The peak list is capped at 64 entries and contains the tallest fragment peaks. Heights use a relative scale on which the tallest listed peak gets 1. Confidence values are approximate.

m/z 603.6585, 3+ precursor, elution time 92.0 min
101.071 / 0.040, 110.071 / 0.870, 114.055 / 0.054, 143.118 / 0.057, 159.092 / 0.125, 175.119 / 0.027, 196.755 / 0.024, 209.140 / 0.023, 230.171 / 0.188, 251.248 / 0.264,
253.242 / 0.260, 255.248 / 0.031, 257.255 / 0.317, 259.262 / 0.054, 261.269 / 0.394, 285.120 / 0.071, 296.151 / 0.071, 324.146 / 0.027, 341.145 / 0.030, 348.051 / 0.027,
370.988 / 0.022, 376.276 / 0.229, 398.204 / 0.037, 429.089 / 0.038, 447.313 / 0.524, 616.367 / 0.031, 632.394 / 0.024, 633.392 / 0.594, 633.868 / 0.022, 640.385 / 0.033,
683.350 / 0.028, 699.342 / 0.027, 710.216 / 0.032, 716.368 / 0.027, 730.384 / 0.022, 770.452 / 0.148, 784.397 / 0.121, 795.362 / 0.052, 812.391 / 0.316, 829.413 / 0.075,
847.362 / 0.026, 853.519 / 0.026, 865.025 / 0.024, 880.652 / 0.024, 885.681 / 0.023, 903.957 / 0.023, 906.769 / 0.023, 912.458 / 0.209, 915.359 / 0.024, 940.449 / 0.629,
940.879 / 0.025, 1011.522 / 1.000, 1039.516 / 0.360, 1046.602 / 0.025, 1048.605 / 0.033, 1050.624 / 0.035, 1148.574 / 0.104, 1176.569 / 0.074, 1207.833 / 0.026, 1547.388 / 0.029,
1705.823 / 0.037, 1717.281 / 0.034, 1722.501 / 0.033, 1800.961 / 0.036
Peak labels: 101.071: imm Q | 110.071: imm H | 114.055: b1 | 159.092: imm W | 230.171: whole tag | 285.120: b3 | 296.151: internal HW-CO | 324.146: internal HW | 376.276: y1 | 398.204: b4 | 447.313: y2 | 616.367: y3-NH3 | 633.392: y3 | 683.350: b6 | 770.452: y4 | 784.397: a7 | 795.362: b7-NH3 | 812.391: b7 | 912.458: a8 | 940.449: b8 | 1011.522: a9 | 1039.516: b9 | 1148.574: a10 | 1176.569: b10
Peptide candidates: {"[Acetyl]-AGNIREEQVHWAK[TMT6plex]": "99%"}
Molecular formula: C77[13C]4H126N23[15N]O23
Calculated mass: 1807.9532 Da
Mass error: +0.2 ppm
Explained intensity: 72%
Cleavages seen: 10 of 12
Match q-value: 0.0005
Source protein: 14-3-3 protein epsilon (MGAL_10B073787, A0A8B6CCD5)
Organism: Mytilus galloprovincialis
Residues whose order the peaks leave open: G2-N3, R5-E6

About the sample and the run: Species of origin: Mytilus galloprovincialis. Digestion of the proteins employed trypsin. The instrument used was LTQ Orbitrap Elite.